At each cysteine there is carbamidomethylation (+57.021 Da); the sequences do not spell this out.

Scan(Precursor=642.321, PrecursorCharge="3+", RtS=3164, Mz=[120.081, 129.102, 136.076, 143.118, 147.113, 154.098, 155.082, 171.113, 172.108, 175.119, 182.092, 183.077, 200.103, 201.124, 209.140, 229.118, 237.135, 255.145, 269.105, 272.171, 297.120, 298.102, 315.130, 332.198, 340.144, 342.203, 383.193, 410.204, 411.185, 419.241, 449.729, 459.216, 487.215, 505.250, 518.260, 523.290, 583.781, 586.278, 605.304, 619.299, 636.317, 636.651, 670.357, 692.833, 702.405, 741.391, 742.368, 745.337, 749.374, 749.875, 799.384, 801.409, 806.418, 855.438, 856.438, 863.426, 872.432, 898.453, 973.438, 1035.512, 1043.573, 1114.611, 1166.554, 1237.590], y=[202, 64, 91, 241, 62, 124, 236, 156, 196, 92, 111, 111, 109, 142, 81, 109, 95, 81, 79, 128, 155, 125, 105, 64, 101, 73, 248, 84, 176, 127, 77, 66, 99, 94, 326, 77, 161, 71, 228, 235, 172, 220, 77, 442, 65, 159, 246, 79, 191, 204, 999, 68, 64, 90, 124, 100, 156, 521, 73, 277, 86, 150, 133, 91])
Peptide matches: {"QADLLFAMHVGHGEFPR": "99%"}
Modifications: none
Molecular formula: C87H129N25O23S
Calculated monoisotopic mass: 1923.9414 Da
Intensity explained: 78%
Backbone bonds with an ion: 14 of 16
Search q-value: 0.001
Neutral mass: 1923.941 Da
Order not shown by the fragments: Q1-A2, G13-E14
Labelled peaks: 799.384 y7+; 898.453 y8+; 692.833 y12++; 518.260 y9++; 1035.512 y9+; 742.368 y6+; 619.299 y11++; 605.304 y5+; 636.651 p-NH3+++; 749.875 y13++ 13C; 120.081 immonium F; 172.108 a2+; 749.374 y13++; 411.185 b4-NH3+; 636.317 p-H2O+++; 583.781 y10++; 741.391 b7-H2O+; 872.432 b8-H2O+; 297.120 b3-H2O+; 201.124 internal DL-CO; 1166.554 y10+; 272.171 y2+; 419.241 y3+; 298.102 b3-NH3+; 183.077 b2-NH3+; 182.092 b2-H2O+; 229.118 internal DL; 200.103 b2+; 315.130 b3+; 340.144 internal AMH; 863.426 y15++; 487.215 internal FAMH; 237.135 internal HV; 505.250 b9-H2O++; 175.119 y1+; 1237.590 y11+; 410.204 b4-H2O+; 209.140 internal HV-CO; 255.145 y2-NH3+; 269.105 internal MH; 449.729 y8++; 670.357 b6-H2O+; 523.290 b5-H2O+; 342.203 internal DLL; 332.198 internal LFA

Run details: Recorded for this sample: organism: Metallosphaera javensis; material: whole cells; treatment: none (host monoculture). The enzyme used for digestion was trypsin. The fragmentation method was HCD, and the measurements were made on Orbitrap Exploris 480.